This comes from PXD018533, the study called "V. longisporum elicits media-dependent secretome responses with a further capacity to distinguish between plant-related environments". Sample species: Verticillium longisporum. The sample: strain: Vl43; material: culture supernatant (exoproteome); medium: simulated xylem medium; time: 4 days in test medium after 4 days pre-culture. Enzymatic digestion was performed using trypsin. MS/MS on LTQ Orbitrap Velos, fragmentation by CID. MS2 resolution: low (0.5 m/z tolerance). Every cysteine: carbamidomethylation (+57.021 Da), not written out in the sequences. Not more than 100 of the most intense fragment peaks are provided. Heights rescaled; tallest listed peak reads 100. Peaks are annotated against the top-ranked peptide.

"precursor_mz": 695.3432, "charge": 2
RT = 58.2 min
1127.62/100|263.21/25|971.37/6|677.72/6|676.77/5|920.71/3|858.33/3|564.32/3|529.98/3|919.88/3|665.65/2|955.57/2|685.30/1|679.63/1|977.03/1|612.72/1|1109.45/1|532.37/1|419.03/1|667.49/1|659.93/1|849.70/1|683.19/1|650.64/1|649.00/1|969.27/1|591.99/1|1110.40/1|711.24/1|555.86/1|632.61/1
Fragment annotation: 263.21 -> y2 +PF, 858.33 -> b8, 971.37 -> b9 +L, 1127.62 -> b11 +GV, 564.32 -> b11^2
Plausible peptides:
* DTHGNSVFLGVPF, probability 90%
Mods: none
Chemical formula: C64H92N16O19
Calculated mass: 1388.6725 Da
Precursor mass error: -0.4 ppm
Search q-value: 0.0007
Order taken from the database: D1-F8, G10-V11, P12-F13